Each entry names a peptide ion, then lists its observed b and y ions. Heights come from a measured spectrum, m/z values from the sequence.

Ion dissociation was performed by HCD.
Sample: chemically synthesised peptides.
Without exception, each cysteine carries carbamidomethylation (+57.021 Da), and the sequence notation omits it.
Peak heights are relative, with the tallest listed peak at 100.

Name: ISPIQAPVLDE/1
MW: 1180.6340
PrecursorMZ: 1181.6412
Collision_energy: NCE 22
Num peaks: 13
376.1714 3 y3
411.2602 2 b4
539.3188 7 b5
572.2926 100 y5
610.3559 71 b6
643.3297 37 y6
707.4086 3 b7
771.3883 16 y7
806.4771 18 b8
919.5612 25 b9
981.5251 39 y9
1034.5880 12 b10
1068.5571 2 y10

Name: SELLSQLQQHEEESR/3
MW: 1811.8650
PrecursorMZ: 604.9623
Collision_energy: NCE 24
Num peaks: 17
217.0819 40 b2
262.1510 3 y2
330.1660 32 b3
443.2500 6 b4
457.7018 1 y7^2
520.2361 1 y4
521.7311 4 y8^2
530.2820 1 b5
578.2731 11 y9^2
642.3024 9 y10^2
649.2787 1 y5
685.8184 100 y11^2
742.3604 66 y12^2
786.3376 2 y6
798.9025 59 y13^2
914.3962 2 y7
1042.4548 2 y8

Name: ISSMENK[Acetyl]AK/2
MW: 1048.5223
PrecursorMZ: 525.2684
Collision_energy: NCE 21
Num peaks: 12
147.1128 8 y1
201.1234 52 b2
218.1499 3 y2
288.1554 6 b3
425.2104 23 y7^2
468.7264 17 y8^2
502.2984 14 y4
631.3409 27 y5
762.3815 20 y6
849.4135 100 y7
903.4241 3 b8
936.4455 71 y8

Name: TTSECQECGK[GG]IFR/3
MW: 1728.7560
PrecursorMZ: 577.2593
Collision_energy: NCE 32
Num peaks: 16
175.1190 23 y1
203.1026 52 b2
322.1874 62 y2
339.2083 7 y4^2
435.2714 65 y3
447.7343 14 y6^2
576.2849 8 y8^2
579.2079 4 b5
656.3003 45 y9^2
677.4093 30 y4
734.4308 79 y5
764.3376 14 y11^2
894.4614 100 y6
1023.5040 73 y7
1151.5626 27 y8
1311.5933 14 y9

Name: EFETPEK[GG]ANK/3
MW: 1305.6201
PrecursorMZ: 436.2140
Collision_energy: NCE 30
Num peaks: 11
147.1128 10 y1
261.1557 10 y2
277.1183 5 b2
287.6690 2 y4^2
332.1928 14 y3
400.7167 100 y6^2
451.2405 15 y7^2
574.3307 16 y4
703.3734 15 y5
800.4261 16 y6
901.4738 2 y7

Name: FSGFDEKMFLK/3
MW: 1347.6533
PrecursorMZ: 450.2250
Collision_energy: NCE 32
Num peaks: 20
147.1128 100 y1
235.1077 35 b2
260.1969 47 y2
292.1292 17 b3
333.7040 5 y5^2
398.2253 11 y6^2
407.2653 41 y3
439.1976 1 b4
455.7388 32 y7^2
529.2729 46 y8^2
538.3058 54 y4
554.2245 4 b5
557.7837 69 y9^2
601.2997 90 y10^2
666.4008 35 y5
811.3621 2 b7
910.4703 78 y7
942.4026 21 b8
1057.5387 10 y8
1114.5602 3 y9

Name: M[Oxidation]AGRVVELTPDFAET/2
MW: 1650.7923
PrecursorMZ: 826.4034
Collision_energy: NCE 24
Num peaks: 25
120.0655 2 y1
219.0798 1 b2
249.1081 9 y2
320.1452 4 y3
432.2024 2 b4
436.7366 2 b8^2
467.2137 3 y4
487.2604 13 b9^2
531.2708 3 b5
593.3002 13 b11^2
630.3392 13 b6
666.8345 21 b12^2
679.2933 51 y6
702.3530 21 b13^2
752.8857 1 y14^2
759.3818 13 b7
766.8743 11 b14^2
780.3410 17 y7
872.4658 38 b8
893.4251 2 y8
973.5135 100 b9
1022.4677 2 y9
1185.5933 14 b11
1332.6616 10 b12
1403.6987 13 b13

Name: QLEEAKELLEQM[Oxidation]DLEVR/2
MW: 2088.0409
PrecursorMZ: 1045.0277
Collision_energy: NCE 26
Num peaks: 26
175.1190 29 y1
274.1874 43 y2
371.1925 14 b3
403.2299 29 y3
500.2351 29 b4
516.3140 57 y4
571.2722 29 b5
631.3409 14 y5
699.3672 14 b6
759.8953 14 y12^2
778.3763 29 y6
795.4138 29 y13^2
828.4098 43 b7
859.9351 29 y14^2
906.4349 57 y7
924.4564 57 y15^2
941.4938 43 b8
1035.4775 100 y8
1054.5779 29 b9
1148.5616 71 y9
1183.6205 29 b10
1261.6456 57 y10
1390.6882 71 y11
1518.7832 29 y12
1573.7415 14 b13
1589.8203 14 y13

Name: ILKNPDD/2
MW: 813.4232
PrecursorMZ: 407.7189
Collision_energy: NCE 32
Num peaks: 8
134.0448 9 y1
227.1754 9 b2
249.0717 9 y2
346.1245 100 y3
460.1674 51 y4
469.3133 8 b4
588.2624 76 y5
701.3464 41 y6

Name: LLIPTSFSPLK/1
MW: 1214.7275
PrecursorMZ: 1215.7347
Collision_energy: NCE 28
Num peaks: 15
227.1754 4 b2
340.2595 2 b3
357.2496 13 y3
444.2816 22 y4
591.3501 8 y5
625.3920 2 b6
678.3821 10 y6
772.4603 5 b7
779.4298 2 y7
859.4924 14 b8
876.4825 100 y8
956.5452 2 b9
989.5666 14 y9
1069.6292 5 b10
1102.6506 2 y10

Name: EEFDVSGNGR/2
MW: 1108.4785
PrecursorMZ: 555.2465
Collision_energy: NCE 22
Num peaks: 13
232.1404 3 y2
259.0925 21 b2
346.1833 3 y3
403.2048 27 y4
406.1609 3 b3
426.2039 14 y8^2
490.2368 100 y5
521.1878 6 b4
589.3052 26 y6
620.2562 7 b5
704.3322 26 y7
707.2883 1 b6
851.4006 32 y8

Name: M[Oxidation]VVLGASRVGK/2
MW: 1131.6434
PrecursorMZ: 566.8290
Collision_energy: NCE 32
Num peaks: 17
147.1128 5 y1
204.1343 4 y2
247.1111 56 b2
303.2027 2 y3
337.7008 1 y7^2
346.1795 92 b3
394.2429 5 y8^2
443.7771 9 y9^2
459.2636 4 b4
493.3113 1 y10^2
516.2850 1 b5
617.3729 12 y6
674.3944 100 y7
787.4785 99 y8
886.5469 71 y9
929.5237 1 b9
985.6153 4 y10